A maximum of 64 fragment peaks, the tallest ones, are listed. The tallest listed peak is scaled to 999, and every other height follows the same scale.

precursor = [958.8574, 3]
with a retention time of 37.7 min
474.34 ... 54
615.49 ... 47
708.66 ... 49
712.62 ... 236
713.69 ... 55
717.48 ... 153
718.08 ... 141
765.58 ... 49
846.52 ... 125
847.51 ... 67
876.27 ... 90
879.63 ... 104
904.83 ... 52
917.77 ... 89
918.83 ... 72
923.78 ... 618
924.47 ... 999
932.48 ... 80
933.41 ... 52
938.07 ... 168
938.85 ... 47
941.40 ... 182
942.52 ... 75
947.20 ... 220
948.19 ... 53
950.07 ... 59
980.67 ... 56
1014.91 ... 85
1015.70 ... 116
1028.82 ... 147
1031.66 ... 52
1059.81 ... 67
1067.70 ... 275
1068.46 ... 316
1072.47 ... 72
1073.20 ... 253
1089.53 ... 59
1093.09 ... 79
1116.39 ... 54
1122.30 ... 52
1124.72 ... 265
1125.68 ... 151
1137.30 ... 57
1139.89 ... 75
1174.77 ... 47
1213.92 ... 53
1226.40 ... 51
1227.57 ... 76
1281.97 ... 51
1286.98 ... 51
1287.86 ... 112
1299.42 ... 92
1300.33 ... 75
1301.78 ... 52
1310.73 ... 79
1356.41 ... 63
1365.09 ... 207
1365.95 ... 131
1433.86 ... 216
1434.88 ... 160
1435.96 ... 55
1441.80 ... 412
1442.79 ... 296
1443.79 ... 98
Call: QLLAEAGYPNGITIPIVGSTNYQTLIK, 90%
Mods: none
Formula: C131H212N32O40
Monoisotopic mass: 2873.5539 Da
Share of listed intensity explained: 37%
Cleavages seen: 9 of 26
Peak labels:
474.34 → y4+
712.62 → b14-H2O++
717.48 → y13++
765.58 → y6+
846.52 → b8+
847.51 → b8+ M+1
876.27 → b17++
879.63 → y7+
904.83 → b18++
980.67 → y8+
1067.70 → y9+
1124.72 → y10+
1125.68 → y10+ M+1
1137.30 → b22++
1299.42 → b25-H2O++
1310.73 → b13-H2O+
1365.09 → b26++ or y26-H2O++
1433.86 → y13+
1434.88 → y13+ M+1
1441.80 → b14+
1442.79 → b14+ M+1

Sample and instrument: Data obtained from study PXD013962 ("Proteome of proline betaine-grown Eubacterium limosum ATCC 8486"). Sample source (organism): Eubacterium limosum. Conditions of this sample: strain: ATCC 8486; material: cells; medium: defined medium with 50 mM proline betaine; treatment: growth substrate proline betaine. The proteins had been digested by trypsin. Mass spectrometer: Orbitrap Fusion. Low-resolution MS/MS; allow 0.5 m/z on fragment masses.